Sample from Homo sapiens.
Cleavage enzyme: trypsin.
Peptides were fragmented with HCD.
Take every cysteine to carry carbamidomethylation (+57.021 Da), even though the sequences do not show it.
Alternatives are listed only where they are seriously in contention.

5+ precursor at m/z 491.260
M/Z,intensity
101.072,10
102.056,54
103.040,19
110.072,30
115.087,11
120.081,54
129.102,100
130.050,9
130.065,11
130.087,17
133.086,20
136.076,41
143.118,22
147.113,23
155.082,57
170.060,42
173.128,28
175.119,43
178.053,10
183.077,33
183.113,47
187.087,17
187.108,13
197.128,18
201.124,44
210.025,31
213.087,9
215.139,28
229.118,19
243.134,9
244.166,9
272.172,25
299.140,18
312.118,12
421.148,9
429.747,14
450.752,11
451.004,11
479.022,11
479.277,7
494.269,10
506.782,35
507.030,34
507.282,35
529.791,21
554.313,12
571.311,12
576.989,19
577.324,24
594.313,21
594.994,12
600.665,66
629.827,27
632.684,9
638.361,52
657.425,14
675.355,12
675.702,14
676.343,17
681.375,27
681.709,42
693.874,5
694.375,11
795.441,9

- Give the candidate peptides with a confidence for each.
  [Gln->pyro-Glu]-QAEVELASRVKAEAEAAREKQR, 0.90

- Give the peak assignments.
  600.665 -> y16^3+; 155.082 -> a2; 102.056 -> imm. E; 638.361 -> y17^3+; 175.119 -> y1; 681.709 -> y18^3+ isotope; 183.077 -> b2; 629.827 -> y11^2+; 681.375 -> y18^3+; 577.324 -> y15^3+ isotope; 594.313 -> y10^2+; 529.791 -> y9^2+; 576.989 -> y15^3+; 429.747 -> y7^2+; 312.118 -> b3; 101.072 -> imm. Q; 494.269 -> y8^2+; 693.874 -> y12^2+

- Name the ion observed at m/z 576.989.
  m/z 576.989 is identified as y15^3+, representing the last 15 residues (SRVKAEAEAAREKQR), charge 3+.

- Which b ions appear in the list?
  b2 and b3.

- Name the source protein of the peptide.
  Plectin (PLEC, Q15149), residues 1649 to 1670.